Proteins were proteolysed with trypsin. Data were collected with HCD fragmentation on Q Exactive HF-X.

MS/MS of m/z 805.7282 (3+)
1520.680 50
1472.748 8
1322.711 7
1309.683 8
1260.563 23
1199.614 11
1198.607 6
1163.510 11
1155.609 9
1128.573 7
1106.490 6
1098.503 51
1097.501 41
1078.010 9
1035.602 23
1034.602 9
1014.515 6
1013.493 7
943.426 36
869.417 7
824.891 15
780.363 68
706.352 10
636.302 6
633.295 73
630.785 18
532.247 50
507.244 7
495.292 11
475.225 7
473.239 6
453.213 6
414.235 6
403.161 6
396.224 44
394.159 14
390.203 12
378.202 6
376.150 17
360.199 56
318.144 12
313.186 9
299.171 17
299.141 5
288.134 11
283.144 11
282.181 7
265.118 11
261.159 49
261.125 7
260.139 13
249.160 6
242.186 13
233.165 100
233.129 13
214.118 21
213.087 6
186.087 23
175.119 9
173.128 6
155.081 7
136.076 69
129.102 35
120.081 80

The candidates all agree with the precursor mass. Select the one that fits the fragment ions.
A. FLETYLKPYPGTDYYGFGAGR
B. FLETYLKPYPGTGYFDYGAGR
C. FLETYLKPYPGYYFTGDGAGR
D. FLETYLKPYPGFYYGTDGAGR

(C)
Compare the matched b and y ions: 14 for A, 14 for B, 20 for C and 16 for D.

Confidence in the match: very strong
Assigned peaks:
mz,ion
233.165,a2
120.081,immonium F
633.295,y7
136.076,immonium Y
780.363,y8
360.199,y4
1520.680,y14
532.247,y6
261.159,b2
943.426,y9
186.087,GAG internal
1260.563,y12
630.785,y12(2+)
376.150,ETY-H2O internal
824.891,y15(2+)
394.159,ETY internal
242.186,LK internal
233.129,PY-CO internal
390.203,b3
318.144,YPG internal
265.118,TY internal
1163.510,y11
175.119,y1
1078.010,y19(2+)
1155.609,b9
1309.683,b11
1472.748,b12
261.125,PY internal
1013.493,y18(2+)
475.225,y5
155.081,PG internal
507.244,LETY internal
1106.490,y10
636.302,b5-H2O
473.239,b4-H2O
378.202,TYL internal